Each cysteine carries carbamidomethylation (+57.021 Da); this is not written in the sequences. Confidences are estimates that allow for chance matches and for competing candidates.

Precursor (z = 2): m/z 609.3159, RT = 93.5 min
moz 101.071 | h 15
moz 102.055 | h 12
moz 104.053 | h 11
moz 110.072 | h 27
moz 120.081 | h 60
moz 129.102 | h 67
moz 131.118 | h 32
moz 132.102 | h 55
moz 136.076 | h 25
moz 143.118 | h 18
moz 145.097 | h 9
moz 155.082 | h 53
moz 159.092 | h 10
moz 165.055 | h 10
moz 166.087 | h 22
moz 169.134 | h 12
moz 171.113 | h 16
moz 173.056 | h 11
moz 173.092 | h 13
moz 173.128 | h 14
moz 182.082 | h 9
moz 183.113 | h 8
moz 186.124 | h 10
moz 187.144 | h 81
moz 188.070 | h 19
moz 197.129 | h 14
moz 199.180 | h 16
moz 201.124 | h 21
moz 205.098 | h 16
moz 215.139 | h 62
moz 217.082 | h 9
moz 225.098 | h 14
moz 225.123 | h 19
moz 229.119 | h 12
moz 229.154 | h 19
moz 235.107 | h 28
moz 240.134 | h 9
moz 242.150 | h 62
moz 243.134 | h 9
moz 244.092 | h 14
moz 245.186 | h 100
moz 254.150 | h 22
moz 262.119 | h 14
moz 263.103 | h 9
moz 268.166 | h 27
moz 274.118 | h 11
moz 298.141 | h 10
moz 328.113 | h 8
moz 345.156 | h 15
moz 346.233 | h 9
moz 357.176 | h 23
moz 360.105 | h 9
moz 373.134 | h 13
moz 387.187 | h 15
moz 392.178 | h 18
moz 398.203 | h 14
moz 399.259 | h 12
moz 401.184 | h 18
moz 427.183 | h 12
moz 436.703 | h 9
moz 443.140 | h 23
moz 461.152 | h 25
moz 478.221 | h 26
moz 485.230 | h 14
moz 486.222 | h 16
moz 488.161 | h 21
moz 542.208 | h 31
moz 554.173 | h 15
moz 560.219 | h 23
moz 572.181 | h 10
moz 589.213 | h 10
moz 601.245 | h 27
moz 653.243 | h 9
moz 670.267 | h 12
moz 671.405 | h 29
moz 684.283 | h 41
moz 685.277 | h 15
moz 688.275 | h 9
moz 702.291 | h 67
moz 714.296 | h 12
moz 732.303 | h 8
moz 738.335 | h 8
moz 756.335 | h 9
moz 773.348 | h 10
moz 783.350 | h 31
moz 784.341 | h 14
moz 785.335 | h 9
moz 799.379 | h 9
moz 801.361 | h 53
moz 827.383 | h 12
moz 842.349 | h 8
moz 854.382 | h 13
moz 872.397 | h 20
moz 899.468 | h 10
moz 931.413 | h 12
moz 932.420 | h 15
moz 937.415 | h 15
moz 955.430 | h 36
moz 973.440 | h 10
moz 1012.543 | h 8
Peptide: LQDEDTVATLL - confident, 99%
PTMs: none
Error: -1.2 ppm
Explained intensity: 35%
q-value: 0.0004
Source protein: 2',3'-cyclic-nucleotide 3'-phosphodiesterase (CNP, P09543)
Location: 37-47
Organism: Homo sapiens
Observed mass: 1216.617 Da
Stretches of unproven order: L1-Q2
Peak annotations:
imm Q 101.071
imm E 102.055
y(1) 132.102
b(2)-17 225.123
b(2) 242.150
y(2) 245.186
y(3) 346.233
b(3) 357.176
internal DED 360.105
internal QDE 373.134
internal DTVA 387.187
y(4)-18 399.259
internal DEDT 461.152
b(4) 486.222
internal QDED 488.161
b(5) 601.245
b(6)-18 684.283
b(6) 702.291
b(7)-18 783.350
b(7)-17 784.341
b(7) 801.361
b(8)-18 854.382
b(8) 872.397
b(9)-18 955.430
b(9) 973.440

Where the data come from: Sample: Homo sapiens. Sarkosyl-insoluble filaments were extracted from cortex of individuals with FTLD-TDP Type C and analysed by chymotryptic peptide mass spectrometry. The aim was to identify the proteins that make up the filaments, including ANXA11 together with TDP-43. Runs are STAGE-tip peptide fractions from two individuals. Sample conditions: material: prefrontal cortex, sarkosyl-insoluble filament extract; clinical group: FTLD-TDP type C; extract: sarkosyl-insoluble, chymotrypsin digest; fraction: 3. Digestion was done with chymotrypsin. Run on Q Exactive Plus, fragmented with HCD.